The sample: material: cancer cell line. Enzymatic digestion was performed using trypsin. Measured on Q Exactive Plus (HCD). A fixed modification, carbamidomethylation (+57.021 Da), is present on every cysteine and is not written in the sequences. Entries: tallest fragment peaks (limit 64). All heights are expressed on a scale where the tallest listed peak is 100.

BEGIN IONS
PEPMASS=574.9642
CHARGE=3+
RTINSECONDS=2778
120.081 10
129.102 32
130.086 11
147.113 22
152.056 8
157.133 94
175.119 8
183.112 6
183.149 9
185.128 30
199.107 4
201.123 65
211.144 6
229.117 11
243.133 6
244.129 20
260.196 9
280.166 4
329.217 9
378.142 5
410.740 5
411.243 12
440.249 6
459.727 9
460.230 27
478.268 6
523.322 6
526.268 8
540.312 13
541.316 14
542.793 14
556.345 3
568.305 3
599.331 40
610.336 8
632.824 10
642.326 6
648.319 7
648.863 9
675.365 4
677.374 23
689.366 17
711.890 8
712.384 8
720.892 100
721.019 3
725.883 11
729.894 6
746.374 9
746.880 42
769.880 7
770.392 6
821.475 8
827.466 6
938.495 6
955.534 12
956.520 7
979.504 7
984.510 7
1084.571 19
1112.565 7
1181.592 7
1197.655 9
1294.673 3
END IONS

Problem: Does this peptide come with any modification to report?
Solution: Yes - phosphorylation on S13.

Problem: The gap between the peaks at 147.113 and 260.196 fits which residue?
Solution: The peaks are 113.083 apart, matching leucine or isoleucine (L/I) with residue mass 113.084.

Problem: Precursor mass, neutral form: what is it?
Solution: (m/z − 1.00728) × 3 = 1721.871 Da.

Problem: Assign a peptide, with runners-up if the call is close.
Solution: ALSGVLEQDRVQS(+79.97)LK
Match confidence: 99%

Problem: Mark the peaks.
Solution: {"129.102": "y1-H2O+", "130.086": "y1-NH3+", "147.113": "y1+", "157.133": "a2+", "183.112": "int LS-H2O", "185.128": "b2+", "201.123": "int LS", "243.133": "int LE", "244.129": "int SGV", "260.196": "y2+", "329.217": "y3-H3PO4+", "478.268": "y8-H3PO4++", "523.322": "b6-H2O+", "542.793": "y9-H3PO4++", "556.345": "y5-H3PO4+", "599.331": "y10-H3PO4++", "648.319": "y10++", "648.863": "y11-H3PO4++", "677.374": "y12-H3PO4++", "720.892": "y13-H3PO4++", "769.880": "y13++", "827.466": "y7-H3PO4+", "955.534": "y8-H3PO4+", "1084.571": "y9-H3PO4+", "1197.655": "y10-H3PO4+"}

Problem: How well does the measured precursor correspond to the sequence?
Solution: Error -0.3 ppm vs. calculated m/z 574.9644.